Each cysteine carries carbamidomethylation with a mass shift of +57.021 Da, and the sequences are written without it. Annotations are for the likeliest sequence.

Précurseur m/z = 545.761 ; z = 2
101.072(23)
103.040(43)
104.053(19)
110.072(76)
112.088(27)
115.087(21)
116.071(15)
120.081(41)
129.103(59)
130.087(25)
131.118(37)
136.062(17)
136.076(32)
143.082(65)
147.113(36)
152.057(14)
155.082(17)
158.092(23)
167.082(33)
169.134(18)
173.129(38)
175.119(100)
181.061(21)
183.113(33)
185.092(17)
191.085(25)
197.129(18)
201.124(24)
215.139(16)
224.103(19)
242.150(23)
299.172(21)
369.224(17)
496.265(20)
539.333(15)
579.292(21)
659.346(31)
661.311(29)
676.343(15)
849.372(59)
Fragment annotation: 175.119 = y1, 661.311 = y7, 849.372 = y9, 242.150 = b2, 299.172 = b3, 158.092 = y1-NH3, 101.072 = Imm-Q, 104.053 = Imm-M, 112.088 = Imm-R-NH3
Rank 1: LQGMSGGPGMR
Match probability: 0.90
PTMs: none | Chemical formula: C43H75N15O14S2 | Backbone bonds with an ion: 4 of 10 | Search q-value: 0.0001

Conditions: Taxonomy: Neurospora crassa. Protein digestion was performed with trypsin. Which instrument? Q Exactive.